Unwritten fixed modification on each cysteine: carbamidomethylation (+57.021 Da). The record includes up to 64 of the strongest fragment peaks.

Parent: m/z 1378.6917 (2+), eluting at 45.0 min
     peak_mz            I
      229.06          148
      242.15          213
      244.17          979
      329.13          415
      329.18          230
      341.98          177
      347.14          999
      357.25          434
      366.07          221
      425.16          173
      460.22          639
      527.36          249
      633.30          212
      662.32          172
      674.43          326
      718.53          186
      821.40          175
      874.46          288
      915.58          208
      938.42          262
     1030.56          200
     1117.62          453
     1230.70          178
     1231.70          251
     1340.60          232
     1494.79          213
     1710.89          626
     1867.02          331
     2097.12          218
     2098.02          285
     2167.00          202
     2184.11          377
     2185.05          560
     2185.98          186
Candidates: {"MSQLLSDDGVDTTYISDAAVFAVIPK": "90%"}
Mods: none; Elemental formula: C122H194N28O42S; Calculated mass: 2755.3626 Da; Precursor mass error: +2.3 ppm; Intensity explained: 63%; Bond coverage: 12 of 25; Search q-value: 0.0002; Precursor neutral mass: 2755.369 Da; Order taken from the database: M1-Q3, S6-D8, G9-V10, D11-Y14, S16-D17, A18-V20, A22-V23, P25-K26
Explained peaks: QL internal 242.15, y2 244.17, b3-H2O 329.13, SQL internal 329.18, b3 347.14, y3 357.25, b4 460.22, y5 527.36, y6 674.43, y9 915.58, y11 1117.62, y12 1230.70, y12 M+1 1231.70, y16 1710.89, y18 1867.02, y21 2184.11

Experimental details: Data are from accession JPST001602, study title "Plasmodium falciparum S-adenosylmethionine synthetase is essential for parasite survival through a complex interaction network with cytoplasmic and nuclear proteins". Experimental condition: organism: Plasmodium falciparum; strain: NF54; extract: streptavidin pull-down of biotinylated proteins; method: nanoLC-MS/MS Orbitrap Exploris 480 DDA positive mode. Peptides were produced with trypsin as the protease. Ion dissociation was performed by HCD.